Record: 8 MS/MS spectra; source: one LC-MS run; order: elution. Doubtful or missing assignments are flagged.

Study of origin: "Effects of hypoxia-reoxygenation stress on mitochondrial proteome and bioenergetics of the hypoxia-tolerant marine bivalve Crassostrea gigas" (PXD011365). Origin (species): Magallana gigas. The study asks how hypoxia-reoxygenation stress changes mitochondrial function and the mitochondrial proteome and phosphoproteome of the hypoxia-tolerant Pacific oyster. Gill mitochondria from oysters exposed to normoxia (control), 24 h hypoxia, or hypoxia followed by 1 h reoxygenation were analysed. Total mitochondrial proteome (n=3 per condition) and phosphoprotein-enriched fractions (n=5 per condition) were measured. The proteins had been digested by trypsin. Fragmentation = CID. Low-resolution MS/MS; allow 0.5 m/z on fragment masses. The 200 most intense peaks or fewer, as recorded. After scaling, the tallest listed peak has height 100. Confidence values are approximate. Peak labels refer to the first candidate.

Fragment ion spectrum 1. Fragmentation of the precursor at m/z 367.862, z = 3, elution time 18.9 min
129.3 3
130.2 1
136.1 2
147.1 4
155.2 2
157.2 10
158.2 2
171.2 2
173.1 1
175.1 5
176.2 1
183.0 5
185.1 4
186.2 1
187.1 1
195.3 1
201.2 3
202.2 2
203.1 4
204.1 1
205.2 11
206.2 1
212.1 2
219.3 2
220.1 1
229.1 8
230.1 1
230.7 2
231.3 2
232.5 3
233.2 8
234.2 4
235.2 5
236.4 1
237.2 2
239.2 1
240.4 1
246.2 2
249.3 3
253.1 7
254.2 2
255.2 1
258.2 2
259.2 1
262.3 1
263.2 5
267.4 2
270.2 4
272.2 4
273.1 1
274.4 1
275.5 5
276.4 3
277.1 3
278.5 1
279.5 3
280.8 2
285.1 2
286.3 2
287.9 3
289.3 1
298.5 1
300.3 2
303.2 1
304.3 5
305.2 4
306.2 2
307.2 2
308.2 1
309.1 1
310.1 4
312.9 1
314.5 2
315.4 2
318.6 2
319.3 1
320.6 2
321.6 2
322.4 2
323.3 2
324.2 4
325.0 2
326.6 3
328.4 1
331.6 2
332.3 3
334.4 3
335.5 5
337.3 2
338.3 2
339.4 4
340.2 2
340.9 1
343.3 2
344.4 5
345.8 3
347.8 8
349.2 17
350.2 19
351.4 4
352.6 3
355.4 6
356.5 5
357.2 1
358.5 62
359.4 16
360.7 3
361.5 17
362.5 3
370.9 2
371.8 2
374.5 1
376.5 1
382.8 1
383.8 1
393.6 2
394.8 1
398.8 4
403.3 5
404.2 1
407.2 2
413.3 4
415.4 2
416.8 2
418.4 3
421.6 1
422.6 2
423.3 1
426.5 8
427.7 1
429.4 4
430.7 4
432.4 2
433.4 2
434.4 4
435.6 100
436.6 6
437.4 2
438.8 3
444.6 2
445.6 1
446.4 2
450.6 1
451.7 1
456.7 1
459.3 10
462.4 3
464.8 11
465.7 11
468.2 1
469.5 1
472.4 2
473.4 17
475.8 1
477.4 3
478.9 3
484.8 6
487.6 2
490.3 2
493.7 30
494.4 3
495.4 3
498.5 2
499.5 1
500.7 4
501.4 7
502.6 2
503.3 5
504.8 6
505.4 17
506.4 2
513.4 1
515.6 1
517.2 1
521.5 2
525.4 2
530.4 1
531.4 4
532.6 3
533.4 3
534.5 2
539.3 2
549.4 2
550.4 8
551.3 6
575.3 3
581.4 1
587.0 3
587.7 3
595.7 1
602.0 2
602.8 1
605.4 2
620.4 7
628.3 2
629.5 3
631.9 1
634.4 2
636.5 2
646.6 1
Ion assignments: -
Likeliest peptide: no peptide assigned

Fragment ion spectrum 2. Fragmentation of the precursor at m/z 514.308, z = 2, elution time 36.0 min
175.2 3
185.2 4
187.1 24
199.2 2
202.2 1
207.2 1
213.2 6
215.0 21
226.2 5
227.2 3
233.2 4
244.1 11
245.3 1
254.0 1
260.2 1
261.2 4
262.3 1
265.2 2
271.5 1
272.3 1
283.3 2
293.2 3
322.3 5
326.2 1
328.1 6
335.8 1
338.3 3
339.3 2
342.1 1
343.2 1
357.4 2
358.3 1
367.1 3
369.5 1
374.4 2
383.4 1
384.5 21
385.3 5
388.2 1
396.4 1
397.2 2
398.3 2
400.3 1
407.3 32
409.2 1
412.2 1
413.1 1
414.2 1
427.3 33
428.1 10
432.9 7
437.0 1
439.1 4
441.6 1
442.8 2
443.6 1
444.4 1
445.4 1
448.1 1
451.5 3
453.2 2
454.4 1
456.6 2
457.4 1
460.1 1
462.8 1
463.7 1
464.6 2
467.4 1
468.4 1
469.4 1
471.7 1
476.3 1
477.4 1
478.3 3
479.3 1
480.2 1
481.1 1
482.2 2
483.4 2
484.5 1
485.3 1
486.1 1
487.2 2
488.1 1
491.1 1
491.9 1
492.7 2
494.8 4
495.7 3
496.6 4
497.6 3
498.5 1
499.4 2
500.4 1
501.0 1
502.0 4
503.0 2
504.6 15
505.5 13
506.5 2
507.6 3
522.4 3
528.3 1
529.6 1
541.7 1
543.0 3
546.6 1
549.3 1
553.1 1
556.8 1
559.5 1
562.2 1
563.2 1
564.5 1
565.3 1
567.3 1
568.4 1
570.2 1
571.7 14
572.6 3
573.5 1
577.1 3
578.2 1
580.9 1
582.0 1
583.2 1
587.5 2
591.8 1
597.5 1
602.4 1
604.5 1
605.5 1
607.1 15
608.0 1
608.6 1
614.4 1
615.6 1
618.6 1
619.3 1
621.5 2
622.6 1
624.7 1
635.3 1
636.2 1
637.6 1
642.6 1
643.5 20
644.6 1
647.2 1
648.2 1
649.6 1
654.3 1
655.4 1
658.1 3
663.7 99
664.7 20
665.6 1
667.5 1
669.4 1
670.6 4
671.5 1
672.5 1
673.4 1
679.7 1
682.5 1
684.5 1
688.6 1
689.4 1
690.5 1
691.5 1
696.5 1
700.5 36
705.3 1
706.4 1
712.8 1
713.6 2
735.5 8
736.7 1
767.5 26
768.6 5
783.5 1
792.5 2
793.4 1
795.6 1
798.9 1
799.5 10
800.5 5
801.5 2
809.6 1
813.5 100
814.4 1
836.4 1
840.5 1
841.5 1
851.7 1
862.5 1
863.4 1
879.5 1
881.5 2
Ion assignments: -
Likeliest peptide: no peptide assigned

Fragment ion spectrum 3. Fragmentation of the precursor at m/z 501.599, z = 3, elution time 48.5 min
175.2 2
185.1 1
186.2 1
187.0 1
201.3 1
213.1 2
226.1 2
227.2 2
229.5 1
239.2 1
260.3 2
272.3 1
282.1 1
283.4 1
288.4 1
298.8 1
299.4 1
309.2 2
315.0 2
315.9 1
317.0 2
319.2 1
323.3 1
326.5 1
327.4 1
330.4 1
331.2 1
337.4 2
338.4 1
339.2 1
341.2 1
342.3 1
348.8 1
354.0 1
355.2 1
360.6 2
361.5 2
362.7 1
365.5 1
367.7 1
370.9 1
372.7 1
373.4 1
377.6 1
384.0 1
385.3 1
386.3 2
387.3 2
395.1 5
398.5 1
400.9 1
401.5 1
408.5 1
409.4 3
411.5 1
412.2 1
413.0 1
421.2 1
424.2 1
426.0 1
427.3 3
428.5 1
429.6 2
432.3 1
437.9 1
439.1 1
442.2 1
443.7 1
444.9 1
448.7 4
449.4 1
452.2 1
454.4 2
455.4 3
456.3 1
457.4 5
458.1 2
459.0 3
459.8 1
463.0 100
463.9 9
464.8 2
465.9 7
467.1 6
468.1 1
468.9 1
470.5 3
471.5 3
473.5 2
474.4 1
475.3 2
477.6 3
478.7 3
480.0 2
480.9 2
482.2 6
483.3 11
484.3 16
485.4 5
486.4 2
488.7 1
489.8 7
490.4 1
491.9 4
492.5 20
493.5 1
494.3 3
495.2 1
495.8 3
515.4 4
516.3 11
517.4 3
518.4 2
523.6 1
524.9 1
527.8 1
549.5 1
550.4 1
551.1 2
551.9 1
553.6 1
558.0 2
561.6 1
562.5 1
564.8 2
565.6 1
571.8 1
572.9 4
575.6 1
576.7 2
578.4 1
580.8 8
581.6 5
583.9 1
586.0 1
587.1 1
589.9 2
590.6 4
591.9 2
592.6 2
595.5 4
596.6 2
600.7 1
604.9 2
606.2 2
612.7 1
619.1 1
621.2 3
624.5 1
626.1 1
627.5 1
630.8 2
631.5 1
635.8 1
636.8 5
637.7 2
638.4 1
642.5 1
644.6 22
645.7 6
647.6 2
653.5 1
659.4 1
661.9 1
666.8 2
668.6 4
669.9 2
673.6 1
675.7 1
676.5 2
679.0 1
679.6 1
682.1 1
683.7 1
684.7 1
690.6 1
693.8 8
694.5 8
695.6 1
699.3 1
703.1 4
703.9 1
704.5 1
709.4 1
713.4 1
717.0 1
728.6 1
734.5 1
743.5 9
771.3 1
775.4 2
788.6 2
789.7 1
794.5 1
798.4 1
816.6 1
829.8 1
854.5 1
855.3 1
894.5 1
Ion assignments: -
Likeliest peptide: unassigned

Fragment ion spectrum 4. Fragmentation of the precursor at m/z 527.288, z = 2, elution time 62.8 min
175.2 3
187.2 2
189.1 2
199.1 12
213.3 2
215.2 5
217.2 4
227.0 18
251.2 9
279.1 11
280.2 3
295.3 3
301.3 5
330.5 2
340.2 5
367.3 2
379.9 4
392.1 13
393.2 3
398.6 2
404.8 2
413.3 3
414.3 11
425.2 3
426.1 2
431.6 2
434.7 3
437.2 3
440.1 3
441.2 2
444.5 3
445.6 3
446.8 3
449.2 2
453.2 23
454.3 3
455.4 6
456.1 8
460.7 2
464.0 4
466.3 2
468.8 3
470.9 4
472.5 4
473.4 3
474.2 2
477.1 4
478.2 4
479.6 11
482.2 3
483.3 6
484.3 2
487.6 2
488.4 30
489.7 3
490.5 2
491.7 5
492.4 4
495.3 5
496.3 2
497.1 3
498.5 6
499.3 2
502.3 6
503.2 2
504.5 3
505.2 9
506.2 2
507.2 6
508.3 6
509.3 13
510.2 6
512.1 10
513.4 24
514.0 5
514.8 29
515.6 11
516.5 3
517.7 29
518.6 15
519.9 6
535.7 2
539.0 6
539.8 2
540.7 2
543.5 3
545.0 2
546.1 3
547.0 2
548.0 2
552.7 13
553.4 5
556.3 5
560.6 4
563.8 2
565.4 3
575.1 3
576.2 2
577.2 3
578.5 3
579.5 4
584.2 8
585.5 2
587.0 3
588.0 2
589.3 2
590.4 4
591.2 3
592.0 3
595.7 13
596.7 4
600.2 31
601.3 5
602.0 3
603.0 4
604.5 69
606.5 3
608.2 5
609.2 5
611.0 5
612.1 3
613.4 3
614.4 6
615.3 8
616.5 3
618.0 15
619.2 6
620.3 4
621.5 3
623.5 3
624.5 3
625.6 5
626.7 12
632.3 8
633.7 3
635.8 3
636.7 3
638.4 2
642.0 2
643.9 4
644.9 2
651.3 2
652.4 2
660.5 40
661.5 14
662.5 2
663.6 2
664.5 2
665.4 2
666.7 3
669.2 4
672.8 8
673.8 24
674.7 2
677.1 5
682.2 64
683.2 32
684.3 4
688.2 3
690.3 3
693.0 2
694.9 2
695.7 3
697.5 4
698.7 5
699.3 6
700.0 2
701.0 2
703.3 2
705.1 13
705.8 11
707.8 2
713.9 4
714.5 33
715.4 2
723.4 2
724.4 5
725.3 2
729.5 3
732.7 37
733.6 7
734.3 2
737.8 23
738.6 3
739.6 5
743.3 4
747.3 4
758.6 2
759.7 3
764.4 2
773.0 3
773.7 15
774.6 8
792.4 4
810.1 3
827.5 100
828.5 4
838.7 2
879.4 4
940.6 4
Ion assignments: y1+ (175.2), y3+ (453.2), y4+ (600.2), y5+ (714.5), y6+ (827.5), y6++ (414.3), b2+ (227.0), b6+ (764.4), a2+ (199.1), y5+ isotope (715.4), y6+ isotope (828.5)
Likeliest peptide: LLLNFYDR
Conf.: 0.85
Modifications: none | Theoretical neutral mass: 1052.5655 Da

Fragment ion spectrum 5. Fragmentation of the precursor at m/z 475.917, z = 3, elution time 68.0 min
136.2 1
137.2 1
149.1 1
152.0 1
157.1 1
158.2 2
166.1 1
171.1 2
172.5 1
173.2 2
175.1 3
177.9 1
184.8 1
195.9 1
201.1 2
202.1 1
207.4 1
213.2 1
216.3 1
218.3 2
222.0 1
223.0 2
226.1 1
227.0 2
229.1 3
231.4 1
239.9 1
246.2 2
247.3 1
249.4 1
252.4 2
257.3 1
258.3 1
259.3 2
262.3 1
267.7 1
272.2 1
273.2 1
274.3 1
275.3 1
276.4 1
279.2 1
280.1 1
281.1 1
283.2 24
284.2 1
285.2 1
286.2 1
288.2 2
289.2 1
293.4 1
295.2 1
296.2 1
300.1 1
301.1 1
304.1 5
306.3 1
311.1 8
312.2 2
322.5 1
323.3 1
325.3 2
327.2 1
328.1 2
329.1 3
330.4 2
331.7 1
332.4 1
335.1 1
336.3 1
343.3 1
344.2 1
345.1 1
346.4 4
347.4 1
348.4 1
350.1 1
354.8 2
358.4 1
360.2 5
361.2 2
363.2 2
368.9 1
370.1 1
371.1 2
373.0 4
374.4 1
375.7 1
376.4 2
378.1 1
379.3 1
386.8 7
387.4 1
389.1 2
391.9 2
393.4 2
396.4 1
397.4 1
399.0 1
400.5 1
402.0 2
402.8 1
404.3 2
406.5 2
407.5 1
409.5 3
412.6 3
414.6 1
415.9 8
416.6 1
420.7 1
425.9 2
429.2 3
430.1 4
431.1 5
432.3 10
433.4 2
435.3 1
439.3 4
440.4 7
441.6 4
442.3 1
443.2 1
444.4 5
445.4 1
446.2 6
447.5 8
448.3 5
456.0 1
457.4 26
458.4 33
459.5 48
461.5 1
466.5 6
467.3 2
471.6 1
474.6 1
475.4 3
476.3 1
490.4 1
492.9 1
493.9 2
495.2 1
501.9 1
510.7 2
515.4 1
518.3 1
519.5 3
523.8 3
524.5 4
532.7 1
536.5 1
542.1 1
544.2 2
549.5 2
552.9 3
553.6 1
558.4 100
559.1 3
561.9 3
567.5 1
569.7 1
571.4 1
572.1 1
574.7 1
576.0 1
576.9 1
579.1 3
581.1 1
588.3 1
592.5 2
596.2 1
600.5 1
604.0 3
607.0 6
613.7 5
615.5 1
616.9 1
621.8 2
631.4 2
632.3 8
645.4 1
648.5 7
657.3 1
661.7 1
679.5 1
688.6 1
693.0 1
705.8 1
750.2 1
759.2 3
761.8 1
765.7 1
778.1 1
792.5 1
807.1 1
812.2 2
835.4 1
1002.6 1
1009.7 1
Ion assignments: -
Likeliest peptide: not identified

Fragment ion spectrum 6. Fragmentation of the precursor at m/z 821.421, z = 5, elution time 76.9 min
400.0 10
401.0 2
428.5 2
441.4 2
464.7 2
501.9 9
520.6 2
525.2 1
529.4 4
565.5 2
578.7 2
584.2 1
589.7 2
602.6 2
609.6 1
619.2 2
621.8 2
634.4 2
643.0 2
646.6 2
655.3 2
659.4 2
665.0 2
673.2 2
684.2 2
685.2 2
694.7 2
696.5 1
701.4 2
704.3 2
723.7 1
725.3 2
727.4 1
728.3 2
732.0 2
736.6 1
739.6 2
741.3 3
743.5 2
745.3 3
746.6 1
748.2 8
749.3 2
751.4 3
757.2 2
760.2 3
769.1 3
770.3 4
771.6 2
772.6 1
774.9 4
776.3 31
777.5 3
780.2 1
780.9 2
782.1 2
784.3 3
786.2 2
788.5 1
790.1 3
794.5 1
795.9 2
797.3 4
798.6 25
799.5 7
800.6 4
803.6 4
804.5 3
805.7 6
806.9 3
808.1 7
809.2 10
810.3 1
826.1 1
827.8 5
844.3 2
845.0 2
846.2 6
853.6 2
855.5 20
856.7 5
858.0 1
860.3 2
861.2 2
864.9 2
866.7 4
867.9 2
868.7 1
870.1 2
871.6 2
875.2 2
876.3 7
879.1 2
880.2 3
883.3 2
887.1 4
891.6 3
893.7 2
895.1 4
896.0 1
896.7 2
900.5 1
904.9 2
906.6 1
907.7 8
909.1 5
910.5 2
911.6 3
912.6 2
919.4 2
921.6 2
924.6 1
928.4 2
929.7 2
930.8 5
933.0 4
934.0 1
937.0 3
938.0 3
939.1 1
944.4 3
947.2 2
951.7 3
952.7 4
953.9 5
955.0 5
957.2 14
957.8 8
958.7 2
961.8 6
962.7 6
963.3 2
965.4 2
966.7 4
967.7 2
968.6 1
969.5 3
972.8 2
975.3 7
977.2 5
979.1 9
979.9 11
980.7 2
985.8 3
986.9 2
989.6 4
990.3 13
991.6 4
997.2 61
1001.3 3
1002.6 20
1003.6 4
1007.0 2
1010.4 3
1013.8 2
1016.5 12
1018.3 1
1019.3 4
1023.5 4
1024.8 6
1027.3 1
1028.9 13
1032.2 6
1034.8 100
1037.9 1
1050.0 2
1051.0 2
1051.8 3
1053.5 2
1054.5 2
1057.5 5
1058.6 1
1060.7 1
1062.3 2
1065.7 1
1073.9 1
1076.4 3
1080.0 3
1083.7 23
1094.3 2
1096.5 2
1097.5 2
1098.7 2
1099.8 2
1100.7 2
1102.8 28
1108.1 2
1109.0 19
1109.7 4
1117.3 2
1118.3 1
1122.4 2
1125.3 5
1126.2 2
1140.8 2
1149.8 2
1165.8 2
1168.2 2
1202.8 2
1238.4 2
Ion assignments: -
Likeliest peptide: none found

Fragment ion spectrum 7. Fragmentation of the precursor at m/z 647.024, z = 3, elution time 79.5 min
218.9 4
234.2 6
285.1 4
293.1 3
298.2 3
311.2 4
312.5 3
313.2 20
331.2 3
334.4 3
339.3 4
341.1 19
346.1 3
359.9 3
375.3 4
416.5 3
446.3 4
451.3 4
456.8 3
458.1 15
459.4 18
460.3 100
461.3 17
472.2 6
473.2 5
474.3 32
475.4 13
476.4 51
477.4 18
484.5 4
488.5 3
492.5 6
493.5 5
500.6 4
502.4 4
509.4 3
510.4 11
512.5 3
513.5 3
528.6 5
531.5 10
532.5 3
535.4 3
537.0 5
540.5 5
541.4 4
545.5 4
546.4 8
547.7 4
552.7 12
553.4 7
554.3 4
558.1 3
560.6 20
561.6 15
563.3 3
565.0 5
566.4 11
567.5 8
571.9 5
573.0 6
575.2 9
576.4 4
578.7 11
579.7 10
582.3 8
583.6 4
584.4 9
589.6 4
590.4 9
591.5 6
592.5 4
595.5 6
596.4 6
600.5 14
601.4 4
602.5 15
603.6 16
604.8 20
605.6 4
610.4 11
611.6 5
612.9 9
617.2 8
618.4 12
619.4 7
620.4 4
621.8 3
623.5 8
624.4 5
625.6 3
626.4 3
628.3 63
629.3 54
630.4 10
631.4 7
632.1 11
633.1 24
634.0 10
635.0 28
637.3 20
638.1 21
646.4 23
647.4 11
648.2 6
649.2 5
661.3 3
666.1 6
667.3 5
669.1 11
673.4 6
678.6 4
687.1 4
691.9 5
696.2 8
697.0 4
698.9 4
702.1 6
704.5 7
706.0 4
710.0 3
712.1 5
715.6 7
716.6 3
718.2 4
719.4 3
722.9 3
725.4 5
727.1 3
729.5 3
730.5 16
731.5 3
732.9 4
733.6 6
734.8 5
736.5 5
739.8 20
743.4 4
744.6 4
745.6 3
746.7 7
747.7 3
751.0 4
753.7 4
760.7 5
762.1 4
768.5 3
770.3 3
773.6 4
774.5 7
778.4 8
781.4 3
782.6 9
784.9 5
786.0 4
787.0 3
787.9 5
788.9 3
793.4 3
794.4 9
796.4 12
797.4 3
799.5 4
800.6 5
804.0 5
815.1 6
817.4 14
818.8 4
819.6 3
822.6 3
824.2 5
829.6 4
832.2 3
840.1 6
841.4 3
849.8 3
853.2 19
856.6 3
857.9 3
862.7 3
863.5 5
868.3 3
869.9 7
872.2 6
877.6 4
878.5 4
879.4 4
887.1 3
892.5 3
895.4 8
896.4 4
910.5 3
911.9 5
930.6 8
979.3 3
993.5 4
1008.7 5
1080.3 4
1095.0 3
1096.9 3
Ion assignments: -
Likeliest peptide: unidentified

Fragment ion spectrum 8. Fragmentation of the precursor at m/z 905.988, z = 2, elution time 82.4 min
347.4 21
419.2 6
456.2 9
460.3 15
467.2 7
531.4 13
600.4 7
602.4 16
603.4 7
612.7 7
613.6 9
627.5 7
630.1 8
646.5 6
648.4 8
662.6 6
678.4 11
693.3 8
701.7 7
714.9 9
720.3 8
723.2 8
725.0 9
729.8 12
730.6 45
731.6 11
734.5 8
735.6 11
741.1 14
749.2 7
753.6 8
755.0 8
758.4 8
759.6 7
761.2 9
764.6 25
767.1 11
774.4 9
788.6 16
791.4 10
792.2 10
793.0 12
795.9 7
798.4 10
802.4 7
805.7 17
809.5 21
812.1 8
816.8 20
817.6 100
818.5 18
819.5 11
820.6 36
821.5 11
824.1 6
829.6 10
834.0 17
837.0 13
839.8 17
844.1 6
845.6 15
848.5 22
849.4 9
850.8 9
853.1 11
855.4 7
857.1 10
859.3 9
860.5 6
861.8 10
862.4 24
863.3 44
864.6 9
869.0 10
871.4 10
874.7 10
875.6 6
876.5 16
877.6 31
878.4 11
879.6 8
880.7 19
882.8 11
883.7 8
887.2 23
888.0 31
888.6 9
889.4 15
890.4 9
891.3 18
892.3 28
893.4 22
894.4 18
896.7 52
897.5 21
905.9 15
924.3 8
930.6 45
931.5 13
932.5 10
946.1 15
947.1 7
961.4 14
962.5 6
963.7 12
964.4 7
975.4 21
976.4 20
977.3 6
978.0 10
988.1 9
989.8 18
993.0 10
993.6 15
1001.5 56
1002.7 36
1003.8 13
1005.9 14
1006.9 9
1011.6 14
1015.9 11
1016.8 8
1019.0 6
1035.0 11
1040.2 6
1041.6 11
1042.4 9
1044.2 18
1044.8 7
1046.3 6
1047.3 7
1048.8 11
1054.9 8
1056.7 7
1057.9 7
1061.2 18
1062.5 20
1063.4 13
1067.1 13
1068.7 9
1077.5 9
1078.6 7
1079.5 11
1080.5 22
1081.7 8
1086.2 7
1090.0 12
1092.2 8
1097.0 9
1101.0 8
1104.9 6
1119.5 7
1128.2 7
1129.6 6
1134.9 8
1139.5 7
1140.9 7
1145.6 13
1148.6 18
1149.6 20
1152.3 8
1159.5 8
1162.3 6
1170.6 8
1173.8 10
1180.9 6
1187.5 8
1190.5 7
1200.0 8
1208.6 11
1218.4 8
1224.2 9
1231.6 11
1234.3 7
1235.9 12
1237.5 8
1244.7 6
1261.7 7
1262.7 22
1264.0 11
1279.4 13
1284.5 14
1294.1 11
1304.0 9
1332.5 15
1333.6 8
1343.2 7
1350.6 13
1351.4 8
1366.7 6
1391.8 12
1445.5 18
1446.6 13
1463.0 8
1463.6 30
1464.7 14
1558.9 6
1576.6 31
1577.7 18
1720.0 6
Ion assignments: -
Likeliest peptide: unknown